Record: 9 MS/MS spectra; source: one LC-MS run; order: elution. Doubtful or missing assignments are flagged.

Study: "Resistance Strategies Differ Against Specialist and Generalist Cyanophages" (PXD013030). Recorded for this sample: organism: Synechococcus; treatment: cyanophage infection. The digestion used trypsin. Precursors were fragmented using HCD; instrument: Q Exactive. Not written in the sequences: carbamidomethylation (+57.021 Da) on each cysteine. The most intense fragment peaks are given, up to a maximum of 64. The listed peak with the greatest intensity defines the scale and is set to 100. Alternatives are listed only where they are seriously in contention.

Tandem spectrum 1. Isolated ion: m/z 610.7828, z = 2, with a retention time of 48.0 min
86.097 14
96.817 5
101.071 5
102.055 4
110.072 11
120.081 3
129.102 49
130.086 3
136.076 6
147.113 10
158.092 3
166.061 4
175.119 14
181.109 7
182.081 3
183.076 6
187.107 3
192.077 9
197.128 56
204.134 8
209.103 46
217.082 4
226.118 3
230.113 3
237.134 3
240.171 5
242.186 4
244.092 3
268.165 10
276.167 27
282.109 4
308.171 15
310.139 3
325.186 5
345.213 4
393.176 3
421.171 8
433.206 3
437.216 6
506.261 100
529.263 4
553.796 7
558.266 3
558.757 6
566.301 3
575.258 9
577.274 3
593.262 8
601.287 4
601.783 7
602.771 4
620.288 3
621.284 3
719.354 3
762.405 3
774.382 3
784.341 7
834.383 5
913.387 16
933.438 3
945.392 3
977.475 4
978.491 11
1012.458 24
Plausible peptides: no reliable match
Observed mass: 1219.551 Da

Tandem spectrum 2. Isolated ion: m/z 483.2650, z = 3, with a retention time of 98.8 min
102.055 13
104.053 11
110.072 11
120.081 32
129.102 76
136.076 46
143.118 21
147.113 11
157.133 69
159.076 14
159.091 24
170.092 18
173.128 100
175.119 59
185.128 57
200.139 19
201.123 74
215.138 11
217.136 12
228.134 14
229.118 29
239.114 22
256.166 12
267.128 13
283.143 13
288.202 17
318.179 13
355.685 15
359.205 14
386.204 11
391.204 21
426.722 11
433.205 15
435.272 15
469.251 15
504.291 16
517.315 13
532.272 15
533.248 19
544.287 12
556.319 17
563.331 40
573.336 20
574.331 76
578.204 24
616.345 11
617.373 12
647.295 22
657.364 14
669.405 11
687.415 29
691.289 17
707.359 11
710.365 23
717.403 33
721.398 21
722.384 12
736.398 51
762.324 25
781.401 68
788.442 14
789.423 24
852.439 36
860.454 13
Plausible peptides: unassigned
Observed mass: 1446.773 Da
A peptide near this m/z would explain some peaks: VKGPYAWDVDGNK, charge 3, m/z 483.58; its peaks: y1 147.113, y3 318.179, y4 433.205, y5 532.272, b6 616.345, y6 647.295

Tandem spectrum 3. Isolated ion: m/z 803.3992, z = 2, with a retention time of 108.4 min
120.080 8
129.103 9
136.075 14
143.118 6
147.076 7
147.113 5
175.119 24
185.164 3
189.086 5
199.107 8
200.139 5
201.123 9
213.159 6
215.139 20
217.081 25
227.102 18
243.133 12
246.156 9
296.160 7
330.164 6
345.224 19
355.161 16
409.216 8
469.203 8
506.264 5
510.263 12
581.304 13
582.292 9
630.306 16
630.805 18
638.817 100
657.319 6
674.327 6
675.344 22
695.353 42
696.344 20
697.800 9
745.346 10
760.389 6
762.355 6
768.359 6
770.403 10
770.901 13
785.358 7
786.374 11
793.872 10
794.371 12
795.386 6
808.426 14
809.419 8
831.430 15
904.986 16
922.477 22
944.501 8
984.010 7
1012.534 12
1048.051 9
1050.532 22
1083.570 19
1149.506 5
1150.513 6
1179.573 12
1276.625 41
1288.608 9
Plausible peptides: no reliable match
Observed mass: 1604.784 Da

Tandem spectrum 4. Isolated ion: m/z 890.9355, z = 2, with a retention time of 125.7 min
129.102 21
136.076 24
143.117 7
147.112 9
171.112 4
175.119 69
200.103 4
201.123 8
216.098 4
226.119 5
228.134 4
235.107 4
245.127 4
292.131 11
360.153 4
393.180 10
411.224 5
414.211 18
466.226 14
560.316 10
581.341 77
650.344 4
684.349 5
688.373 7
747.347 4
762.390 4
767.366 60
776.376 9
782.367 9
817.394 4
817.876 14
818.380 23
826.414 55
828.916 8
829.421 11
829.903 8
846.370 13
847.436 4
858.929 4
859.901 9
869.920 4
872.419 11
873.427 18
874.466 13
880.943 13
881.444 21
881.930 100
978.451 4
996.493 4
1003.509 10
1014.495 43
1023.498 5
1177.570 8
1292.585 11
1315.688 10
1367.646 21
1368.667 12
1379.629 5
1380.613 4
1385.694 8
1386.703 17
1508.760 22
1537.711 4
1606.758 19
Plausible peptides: unidentified
Observed mass: 1779.856 Da

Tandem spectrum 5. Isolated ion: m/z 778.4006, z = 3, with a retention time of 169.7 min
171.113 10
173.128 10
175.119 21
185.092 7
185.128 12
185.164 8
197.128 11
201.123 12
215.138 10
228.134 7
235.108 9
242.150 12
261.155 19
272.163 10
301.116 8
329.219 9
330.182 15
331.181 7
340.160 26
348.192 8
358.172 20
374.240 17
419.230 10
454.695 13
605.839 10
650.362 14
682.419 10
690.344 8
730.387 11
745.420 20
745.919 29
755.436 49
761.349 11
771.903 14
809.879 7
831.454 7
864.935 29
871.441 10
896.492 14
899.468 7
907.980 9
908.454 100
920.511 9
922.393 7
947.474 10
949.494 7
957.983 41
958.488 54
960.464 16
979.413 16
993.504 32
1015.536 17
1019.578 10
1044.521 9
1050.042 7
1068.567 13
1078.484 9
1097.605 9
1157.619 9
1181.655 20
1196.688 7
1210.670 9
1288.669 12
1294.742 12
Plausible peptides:
1. FSLAVSGEGADEATALQQLNRR | 90%
Observed mass: 2332.180 Da
Peak assignments:
171.113 10 unknown
173.128 10 unknown
175.119 21 y1
185.092 7 unknown
185.128 12 unknown
185.164 8 unknown
197.128 11 unknown
201.123 12 unknown
215.138 10 unknown
228.134 7 unknown
235.108 9 b2
242.150 12 unknown
261.155 19 unknown
272.163 10 int SLA
301.116 8 unknown
329.219 9 unknown
330.182 15 b3-H2O
331.181 7 unknown
340.160 26 unknown
348.192 8 b3
358.172 20 unknown
374.240 17 unknown
419.230 10 b4
454.695 13 unknown
605.839 10 unknown
650.362 14 y11++
682.419 10 unknown
690.344 8 unknown
730.387 11 unknown
745.420 20 unknown
745.919 29 unknown
755.436 49 unknown
761.349 11 unknown
771.903 14 y14++
809.879 7 unknown
831.454 7 unknown
864.935 29 y16++
871.441 10 unknown
896.492 14 unknown
899.468 7 unknown
907.980 9 unknown
908.454 100 y17++
920.511 9 unknown
922.393 7 unknown
947.474 10 unknown
949.494 7 unknown
957.983 41 y18++
958.488 54 y18++ isotope
960.464 16 unknown
979.413 16 unknown
993.504 32 y19++
1015.536 17 unknown
1019.578 10 unknown
1044.521 9 unknown
1050.042 7 y20++
1068.567 13 unknown
1078.484 9 unknown
1097.605 9 unknown
1157.619 9 unknown
1181.655 20 unknown
1196.688 7 unknown
1210.670 9 unknown
1288.669 12 unknown
1294.742 12 unknown

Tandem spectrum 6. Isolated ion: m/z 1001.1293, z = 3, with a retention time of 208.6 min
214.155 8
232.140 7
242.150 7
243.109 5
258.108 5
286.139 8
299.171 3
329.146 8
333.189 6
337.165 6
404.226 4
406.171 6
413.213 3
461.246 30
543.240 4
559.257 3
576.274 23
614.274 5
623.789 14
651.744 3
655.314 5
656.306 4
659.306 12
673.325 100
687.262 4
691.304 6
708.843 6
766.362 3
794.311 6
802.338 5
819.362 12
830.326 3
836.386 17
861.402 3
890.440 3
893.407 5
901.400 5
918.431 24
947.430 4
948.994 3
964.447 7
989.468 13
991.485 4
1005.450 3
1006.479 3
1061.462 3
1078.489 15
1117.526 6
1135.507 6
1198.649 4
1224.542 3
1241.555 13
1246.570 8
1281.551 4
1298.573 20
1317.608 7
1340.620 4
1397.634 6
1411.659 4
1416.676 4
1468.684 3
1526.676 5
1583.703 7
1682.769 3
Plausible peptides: no reliable match
Observed mass: 3000.366 Da

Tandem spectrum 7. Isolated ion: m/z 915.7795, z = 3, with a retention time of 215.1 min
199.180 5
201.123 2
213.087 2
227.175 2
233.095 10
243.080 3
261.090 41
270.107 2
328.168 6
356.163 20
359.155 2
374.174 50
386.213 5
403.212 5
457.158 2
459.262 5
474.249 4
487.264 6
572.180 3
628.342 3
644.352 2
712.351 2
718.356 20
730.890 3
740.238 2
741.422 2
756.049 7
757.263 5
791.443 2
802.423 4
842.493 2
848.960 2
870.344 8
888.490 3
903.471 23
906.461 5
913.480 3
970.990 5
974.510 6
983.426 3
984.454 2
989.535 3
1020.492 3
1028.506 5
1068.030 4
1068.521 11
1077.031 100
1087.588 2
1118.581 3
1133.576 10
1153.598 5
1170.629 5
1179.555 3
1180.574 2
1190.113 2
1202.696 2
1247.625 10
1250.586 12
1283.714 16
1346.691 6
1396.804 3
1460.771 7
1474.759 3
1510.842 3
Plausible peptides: unknown
Observed mass: 2744.317 Da

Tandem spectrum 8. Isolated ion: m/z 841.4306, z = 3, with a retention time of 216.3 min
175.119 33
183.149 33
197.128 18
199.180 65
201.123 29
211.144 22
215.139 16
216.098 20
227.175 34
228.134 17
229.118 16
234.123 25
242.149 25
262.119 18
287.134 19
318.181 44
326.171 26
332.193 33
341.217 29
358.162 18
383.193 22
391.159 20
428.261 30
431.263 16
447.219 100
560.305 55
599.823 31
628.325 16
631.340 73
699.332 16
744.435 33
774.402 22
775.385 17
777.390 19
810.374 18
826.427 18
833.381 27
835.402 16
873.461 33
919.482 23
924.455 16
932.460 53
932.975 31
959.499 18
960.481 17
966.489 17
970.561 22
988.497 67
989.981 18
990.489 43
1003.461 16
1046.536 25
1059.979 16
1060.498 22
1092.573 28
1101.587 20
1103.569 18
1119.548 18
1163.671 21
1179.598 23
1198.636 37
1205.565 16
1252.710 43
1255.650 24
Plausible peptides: unidentified
Observed mass: 2521.270 Da

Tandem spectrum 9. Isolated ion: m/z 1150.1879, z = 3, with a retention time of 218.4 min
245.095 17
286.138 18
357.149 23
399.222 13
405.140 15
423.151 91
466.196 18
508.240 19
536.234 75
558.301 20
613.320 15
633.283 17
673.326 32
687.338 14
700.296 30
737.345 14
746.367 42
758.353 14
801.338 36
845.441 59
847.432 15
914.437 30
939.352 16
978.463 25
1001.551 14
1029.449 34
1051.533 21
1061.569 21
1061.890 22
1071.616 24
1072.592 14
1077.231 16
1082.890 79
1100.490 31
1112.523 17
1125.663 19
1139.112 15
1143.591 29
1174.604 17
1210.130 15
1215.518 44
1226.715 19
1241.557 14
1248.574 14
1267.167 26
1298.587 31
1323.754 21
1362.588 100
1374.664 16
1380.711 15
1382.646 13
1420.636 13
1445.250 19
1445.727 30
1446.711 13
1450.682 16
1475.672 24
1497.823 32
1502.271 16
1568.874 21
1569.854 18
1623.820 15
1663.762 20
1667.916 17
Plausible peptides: no reliable match
Observed mass: 3447.542 Da